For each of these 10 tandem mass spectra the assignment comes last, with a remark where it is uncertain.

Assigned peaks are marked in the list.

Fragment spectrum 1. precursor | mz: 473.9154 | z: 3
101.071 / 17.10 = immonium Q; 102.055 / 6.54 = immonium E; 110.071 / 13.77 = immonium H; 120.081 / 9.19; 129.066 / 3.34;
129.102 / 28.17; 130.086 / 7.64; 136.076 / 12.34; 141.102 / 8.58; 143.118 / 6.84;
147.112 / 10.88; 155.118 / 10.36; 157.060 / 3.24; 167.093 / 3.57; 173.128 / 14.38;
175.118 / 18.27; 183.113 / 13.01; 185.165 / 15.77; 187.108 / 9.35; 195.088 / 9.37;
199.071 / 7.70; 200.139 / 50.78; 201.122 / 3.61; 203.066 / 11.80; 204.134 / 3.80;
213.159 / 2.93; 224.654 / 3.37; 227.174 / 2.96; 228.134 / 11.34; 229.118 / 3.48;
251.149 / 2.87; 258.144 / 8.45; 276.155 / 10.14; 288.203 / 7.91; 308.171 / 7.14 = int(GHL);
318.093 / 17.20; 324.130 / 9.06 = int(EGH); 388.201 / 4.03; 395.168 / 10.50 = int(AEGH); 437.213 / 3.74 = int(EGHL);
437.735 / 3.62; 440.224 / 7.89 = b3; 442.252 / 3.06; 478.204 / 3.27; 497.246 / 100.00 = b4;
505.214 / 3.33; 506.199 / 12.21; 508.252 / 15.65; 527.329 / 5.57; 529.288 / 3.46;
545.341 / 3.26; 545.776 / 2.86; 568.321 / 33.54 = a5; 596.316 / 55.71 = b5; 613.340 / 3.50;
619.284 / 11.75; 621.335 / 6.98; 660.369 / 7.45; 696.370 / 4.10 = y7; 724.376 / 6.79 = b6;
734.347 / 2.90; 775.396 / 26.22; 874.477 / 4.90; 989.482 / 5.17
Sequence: [Carbamidomethyl]-RPEGVQAEGHLLG (40%)

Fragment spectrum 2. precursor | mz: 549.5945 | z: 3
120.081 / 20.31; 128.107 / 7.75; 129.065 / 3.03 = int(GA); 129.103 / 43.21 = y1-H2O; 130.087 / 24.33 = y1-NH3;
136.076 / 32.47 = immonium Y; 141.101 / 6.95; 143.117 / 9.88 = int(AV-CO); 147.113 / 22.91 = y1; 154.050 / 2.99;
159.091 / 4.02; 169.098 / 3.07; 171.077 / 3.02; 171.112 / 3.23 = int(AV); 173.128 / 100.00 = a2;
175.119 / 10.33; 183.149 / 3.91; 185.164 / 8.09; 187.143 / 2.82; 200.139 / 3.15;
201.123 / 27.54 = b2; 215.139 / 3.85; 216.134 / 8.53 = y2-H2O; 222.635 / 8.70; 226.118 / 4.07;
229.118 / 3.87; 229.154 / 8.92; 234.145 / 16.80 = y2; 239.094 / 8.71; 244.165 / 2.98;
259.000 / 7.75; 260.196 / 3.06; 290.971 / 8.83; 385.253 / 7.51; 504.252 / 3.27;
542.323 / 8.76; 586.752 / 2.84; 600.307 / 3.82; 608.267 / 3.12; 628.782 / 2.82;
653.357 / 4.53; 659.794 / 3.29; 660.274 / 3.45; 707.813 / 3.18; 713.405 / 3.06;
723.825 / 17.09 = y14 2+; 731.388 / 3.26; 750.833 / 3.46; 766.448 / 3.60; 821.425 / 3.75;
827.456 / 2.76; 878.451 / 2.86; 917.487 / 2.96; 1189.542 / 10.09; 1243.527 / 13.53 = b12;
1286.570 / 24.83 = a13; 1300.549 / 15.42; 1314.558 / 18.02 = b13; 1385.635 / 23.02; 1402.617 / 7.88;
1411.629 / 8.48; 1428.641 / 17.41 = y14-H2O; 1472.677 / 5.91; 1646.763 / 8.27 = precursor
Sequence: SIEQGAANTVYAAVSK with a calcium ion in place of two protons (+37.947 Da); the site is not settled (40%)

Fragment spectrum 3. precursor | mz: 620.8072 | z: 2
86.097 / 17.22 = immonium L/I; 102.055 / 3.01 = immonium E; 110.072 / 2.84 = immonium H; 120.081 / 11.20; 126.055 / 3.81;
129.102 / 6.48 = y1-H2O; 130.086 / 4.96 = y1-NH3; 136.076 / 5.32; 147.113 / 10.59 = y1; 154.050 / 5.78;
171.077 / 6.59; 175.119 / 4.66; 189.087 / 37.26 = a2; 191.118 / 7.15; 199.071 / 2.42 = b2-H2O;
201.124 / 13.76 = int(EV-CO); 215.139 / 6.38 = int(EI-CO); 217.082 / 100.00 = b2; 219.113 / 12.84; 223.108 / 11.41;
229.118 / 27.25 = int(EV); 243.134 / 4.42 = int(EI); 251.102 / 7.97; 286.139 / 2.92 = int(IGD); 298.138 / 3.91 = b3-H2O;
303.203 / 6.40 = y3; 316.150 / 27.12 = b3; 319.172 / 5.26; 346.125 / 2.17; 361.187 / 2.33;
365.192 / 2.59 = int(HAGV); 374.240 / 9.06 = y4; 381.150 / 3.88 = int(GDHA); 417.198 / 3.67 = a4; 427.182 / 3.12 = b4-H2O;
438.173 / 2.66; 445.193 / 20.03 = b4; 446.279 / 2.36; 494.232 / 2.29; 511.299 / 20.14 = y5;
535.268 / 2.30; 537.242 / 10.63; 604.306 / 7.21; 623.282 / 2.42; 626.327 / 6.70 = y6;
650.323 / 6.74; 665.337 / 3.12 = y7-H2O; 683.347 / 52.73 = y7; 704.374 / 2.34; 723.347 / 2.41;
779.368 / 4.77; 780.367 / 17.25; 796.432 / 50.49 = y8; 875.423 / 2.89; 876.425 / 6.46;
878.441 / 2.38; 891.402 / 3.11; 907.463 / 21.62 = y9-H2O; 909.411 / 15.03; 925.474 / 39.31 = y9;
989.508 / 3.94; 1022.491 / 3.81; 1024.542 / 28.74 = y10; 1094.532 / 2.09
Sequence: SEVEIGDHAGVK (90%)

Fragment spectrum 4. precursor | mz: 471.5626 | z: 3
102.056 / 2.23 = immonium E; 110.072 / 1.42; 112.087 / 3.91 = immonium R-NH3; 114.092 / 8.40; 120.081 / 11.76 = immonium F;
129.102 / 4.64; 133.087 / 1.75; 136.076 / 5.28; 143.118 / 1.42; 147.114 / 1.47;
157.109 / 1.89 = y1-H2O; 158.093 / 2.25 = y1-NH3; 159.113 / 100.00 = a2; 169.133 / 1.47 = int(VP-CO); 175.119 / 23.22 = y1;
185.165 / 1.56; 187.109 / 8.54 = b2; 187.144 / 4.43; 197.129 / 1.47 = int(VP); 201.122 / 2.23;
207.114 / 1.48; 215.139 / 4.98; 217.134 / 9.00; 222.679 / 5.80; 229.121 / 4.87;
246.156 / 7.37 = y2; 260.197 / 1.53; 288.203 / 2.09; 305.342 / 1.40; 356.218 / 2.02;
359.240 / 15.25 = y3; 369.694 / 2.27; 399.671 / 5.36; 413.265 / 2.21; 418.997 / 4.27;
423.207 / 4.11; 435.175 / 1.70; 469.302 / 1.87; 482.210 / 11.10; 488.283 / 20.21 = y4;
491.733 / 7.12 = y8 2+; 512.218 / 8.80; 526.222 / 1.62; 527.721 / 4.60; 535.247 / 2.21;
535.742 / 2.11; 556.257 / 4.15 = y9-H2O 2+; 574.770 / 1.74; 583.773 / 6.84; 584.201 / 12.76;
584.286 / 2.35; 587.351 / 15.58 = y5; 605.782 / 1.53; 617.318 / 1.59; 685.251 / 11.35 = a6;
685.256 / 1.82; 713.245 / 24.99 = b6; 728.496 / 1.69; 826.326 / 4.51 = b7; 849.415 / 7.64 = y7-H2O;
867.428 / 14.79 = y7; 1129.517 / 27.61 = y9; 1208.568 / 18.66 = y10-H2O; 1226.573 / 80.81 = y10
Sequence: SVPFDEIVEIAR + a calcium ion in place of two protons (+37.947 Da) (site open) (90%)

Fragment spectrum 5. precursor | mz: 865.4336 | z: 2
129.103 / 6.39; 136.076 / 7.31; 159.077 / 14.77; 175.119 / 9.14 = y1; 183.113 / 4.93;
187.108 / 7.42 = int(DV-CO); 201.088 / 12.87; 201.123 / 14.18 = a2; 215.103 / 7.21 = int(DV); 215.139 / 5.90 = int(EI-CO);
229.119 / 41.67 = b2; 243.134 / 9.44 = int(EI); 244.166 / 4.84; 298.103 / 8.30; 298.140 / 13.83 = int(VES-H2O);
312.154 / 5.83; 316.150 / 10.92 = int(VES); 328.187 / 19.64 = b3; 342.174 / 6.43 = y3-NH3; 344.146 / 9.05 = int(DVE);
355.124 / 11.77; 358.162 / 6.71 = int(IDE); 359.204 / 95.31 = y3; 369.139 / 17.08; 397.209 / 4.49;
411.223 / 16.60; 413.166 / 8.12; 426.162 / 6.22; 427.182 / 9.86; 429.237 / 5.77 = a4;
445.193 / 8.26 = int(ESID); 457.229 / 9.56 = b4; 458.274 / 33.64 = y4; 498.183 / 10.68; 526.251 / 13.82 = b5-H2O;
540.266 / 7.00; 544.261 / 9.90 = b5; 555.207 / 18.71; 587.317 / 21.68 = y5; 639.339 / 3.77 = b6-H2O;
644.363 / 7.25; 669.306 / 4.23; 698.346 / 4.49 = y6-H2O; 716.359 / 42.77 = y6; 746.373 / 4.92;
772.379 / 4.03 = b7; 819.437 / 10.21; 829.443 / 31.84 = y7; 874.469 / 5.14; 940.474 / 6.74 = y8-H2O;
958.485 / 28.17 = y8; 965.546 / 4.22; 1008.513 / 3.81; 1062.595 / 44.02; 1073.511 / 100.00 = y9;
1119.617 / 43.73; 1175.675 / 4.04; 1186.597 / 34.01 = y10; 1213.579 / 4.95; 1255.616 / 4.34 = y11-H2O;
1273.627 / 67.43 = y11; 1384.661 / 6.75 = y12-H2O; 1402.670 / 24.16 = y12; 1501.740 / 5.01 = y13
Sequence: LDVESIDEIEEVPSR (90%)

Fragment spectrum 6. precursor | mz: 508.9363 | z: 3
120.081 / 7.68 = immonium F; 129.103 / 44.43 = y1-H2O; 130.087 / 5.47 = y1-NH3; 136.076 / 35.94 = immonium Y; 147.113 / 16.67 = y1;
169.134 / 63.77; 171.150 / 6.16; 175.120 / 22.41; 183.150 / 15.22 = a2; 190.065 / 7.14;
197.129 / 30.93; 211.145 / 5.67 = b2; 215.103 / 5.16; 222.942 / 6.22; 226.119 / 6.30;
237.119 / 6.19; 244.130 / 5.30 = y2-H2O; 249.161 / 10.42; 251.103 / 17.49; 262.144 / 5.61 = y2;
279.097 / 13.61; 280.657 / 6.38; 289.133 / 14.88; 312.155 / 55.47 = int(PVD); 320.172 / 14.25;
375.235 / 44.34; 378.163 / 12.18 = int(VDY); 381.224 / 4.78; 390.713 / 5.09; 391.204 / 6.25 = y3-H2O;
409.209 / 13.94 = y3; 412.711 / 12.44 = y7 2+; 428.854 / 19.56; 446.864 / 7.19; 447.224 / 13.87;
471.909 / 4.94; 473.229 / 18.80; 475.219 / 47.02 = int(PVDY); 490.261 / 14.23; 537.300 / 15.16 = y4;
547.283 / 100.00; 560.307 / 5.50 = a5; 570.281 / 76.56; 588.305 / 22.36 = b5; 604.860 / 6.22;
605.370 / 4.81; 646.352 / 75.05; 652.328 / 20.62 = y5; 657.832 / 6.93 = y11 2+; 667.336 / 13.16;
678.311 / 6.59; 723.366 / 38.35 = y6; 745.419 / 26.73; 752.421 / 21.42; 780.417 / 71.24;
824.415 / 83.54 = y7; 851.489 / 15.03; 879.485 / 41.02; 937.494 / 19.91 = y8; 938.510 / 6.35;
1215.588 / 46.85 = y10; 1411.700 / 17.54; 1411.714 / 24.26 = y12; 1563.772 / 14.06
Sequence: LPVDYITADKFDK (99%)

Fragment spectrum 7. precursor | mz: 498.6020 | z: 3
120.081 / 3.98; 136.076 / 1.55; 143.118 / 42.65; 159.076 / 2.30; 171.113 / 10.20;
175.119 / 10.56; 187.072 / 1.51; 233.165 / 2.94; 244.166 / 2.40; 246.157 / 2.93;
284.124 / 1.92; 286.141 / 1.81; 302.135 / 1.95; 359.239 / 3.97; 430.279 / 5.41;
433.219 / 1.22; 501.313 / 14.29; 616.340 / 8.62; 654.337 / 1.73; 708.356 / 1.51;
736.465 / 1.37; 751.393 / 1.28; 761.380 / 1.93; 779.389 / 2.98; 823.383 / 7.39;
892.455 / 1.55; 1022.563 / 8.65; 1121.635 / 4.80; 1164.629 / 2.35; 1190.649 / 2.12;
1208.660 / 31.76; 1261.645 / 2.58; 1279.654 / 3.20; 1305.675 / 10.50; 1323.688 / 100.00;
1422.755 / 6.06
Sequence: unidentified

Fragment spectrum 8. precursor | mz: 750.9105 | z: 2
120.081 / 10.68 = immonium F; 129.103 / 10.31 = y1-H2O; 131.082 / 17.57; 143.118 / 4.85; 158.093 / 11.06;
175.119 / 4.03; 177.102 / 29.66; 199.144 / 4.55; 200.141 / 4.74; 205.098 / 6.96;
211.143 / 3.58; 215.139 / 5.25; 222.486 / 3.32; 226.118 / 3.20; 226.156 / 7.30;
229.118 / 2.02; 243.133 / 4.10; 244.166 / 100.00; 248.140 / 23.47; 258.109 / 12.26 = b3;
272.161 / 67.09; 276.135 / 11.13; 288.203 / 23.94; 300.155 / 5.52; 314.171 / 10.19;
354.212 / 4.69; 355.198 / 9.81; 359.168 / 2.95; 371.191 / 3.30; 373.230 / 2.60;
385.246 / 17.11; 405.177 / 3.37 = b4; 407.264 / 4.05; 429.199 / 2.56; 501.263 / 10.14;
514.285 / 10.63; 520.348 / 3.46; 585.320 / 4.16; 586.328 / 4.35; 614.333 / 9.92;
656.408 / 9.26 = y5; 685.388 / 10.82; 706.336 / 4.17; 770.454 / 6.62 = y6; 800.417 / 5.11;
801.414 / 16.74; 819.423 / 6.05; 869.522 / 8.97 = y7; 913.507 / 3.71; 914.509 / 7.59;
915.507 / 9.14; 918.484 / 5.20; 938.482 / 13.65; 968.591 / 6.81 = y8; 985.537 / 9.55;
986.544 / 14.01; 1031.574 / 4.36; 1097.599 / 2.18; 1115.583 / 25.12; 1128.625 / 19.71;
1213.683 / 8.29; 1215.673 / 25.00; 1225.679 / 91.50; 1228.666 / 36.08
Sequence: AGEFQVVNPWLLK (75%)

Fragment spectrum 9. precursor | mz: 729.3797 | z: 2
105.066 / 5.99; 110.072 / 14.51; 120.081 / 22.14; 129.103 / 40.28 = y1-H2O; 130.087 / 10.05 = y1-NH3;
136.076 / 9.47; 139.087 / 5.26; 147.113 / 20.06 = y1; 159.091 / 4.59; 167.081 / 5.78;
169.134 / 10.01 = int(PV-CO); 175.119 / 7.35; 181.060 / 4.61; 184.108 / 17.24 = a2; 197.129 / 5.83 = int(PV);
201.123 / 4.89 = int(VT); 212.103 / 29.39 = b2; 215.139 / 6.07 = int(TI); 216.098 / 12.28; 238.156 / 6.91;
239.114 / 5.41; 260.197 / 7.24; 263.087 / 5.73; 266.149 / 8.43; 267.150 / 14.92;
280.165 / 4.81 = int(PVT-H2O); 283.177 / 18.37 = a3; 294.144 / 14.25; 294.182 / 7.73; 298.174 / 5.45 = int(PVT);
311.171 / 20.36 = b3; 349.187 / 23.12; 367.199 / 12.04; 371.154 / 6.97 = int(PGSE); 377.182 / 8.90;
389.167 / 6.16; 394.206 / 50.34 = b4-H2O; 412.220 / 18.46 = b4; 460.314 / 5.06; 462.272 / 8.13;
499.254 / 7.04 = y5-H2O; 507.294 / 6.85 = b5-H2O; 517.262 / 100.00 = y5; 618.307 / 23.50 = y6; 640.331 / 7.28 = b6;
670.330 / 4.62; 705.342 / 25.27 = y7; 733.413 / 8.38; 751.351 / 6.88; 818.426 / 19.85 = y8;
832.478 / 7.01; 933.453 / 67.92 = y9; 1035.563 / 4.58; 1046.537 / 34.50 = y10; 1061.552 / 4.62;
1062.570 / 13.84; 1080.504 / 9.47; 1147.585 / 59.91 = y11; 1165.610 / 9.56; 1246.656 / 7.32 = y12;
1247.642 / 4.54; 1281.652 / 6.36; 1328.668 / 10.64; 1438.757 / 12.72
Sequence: [Carbamidomethyl]-GPVTIDLSTPGSEK (70%)

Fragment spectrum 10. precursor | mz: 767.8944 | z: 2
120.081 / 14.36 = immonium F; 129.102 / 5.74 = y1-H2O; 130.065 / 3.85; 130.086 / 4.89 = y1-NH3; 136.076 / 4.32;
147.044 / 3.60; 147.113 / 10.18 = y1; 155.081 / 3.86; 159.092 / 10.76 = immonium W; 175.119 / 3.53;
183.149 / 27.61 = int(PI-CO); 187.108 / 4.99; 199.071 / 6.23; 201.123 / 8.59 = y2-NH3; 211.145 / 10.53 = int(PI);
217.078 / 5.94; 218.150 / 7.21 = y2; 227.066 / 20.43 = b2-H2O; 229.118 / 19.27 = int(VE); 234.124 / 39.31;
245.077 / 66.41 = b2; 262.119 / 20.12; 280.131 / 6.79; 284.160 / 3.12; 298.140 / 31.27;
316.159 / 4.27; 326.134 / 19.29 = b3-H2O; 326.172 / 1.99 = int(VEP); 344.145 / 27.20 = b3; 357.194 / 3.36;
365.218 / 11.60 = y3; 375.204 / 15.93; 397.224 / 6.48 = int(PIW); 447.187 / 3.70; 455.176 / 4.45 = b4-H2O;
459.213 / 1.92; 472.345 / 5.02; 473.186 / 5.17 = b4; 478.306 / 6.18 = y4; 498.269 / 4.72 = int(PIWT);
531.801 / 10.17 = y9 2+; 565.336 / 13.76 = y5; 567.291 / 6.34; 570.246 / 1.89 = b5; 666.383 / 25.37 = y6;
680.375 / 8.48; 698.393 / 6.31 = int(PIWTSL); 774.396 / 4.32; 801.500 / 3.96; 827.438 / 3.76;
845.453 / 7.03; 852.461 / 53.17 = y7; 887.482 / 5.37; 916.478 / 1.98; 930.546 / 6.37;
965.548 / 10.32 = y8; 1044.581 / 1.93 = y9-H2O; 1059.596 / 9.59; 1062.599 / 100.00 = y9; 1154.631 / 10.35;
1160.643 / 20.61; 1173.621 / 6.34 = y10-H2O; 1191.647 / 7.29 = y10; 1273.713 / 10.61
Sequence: EDVEPIWTSLFAK (99%)

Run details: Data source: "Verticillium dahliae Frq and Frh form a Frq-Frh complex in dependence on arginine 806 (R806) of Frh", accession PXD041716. The sample under study is from Verticillium dahliae JR2. Mycelia grown 2 days in simulated xylem medium in light; GFP-trap pull-down; chloroform-methanol extraction; trypsin digestion with RapiGest; StageTip cleanup; LC-MS/MS on Q Exactive HF (HCD); MaxQuant/Perseus label-free analysis. Digested with trypsin. Mass spectrometer: Q Exactive HF. Note that fragments of known charge are reported as if singly charged.